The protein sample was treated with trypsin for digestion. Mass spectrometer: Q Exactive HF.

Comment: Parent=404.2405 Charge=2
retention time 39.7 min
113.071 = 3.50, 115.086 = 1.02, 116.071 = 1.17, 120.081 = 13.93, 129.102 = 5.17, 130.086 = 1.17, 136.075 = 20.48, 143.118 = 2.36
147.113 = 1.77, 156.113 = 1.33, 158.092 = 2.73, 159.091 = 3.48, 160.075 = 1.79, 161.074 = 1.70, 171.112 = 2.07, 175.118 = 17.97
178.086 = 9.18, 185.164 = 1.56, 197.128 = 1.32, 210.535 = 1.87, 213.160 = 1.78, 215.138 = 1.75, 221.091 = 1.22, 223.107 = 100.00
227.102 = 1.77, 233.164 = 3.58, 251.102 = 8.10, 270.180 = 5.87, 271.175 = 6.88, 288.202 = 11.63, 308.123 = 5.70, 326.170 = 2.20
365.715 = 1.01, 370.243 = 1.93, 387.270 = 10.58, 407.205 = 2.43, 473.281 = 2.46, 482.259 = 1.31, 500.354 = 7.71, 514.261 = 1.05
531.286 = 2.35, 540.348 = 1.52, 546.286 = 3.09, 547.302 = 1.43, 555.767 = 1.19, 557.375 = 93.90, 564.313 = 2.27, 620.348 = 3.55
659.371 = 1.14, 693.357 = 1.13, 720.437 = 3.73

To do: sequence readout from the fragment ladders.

From precursor m/z 404.2405 and charge 2+, the neutral mass comes to 806.466 Da.

From the C-terminus, the y series, with water plus one proton (19.018) as its origin:
y1 175.118: +156.100 = R
y2 288.202: +113.084 = L/I
y3 387.270: +99.068 = V
y4 500.354: +113.084 = L/I
y5 557.375: +57.021 = G
From the end of the y ladder to the whole peptide (MH+): 250.10 = a gap, perhaps S + Y

From the N-terminus, the b series, with one proton (1.007) as its origin:
b2 251.102: +250.095 = a gap, perhaps S + Y
b3 308.123: +57.021 = G

So far the sequence reads {250.095}GLVLR, with masses in place of the unread parts. Leu and Ile weigh the same, so both are written L.

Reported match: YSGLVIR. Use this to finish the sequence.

- YS: calculated 250.095, observed 250.095
The peptide's calculated mass is 806.465 Da.

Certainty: 98%
Identified fragments:
  136.075 immonium Y
  143.118 int. GL-CO
  158.092 y1-NH3
  171.112 int. GL
  175.118 y1
  185.164 int. LV-CO
  213.160 int. LV
  223.107 a2
  251.102 b2
  270.180 int. GLV
  271.175 y2-NH3
  288.202 y2
  308.123 b3
  370.243 y3-NH3
  387.270 y3
  500.354 y4
  540.348 y5-NH3
  557.375 y5